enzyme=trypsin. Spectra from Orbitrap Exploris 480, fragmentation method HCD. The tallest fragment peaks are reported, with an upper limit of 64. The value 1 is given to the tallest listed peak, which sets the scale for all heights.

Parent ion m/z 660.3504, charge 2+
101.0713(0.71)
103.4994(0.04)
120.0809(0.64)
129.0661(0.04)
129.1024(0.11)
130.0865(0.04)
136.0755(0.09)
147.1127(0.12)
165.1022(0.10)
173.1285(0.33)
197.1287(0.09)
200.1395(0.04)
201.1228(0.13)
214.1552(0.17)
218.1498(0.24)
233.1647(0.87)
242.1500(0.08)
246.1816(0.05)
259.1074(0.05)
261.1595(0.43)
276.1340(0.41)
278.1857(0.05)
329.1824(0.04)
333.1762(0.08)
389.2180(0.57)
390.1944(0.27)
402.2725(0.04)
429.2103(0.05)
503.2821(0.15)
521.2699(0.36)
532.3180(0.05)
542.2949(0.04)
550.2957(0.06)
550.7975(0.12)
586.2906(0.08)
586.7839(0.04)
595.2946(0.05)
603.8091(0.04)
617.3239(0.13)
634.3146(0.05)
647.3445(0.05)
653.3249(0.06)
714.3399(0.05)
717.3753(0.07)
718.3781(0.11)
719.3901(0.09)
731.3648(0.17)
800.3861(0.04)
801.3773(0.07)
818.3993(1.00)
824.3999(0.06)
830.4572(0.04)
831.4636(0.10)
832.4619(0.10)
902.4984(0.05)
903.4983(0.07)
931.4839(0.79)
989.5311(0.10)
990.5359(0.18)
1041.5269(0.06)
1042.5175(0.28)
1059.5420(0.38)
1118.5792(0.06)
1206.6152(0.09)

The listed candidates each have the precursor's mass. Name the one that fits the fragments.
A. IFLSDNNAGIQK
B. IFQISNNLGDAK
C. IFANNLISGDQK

The answer is B.

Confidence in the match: 99%
Peak assignments:
101.07 → Imm-Q
120.08 → Imm-F
129.10 → y1-H2O
130.09 → y1-NH3
147.11 → y1
200.14 → y2-H2O
201.12 → y2-NH3
214.16 → internal-QI-CO
218.15 → y2
233.16 → a2
242.15 → internal-QI
261.16 → b2
276.13 → internal-FQ
333.18 → y3
389.22 → b3
390.19 → y4
429.21 → internal-ISNN
503.28 → y5
521.27 → y10-H2O++
595.29 → y11-NH3++
603.81 → y11++
617.32 → y6
714.34 → y7-NH3
731.36 → y7
800.39 → b7-NH3
801.38 → y8-NH3
818.40 → y8
931.48 → y9
1041.53 → y10-H2O
1042.52 → y10-NH3
1059.54 → y10
1206.62 → y11
Likely co-fragmented peptide: SLQSALADEGVVK/2 at m/z 658.86, with y2 246.18, b3 329.18, y4 402.27, y7 717.38, y8 830.46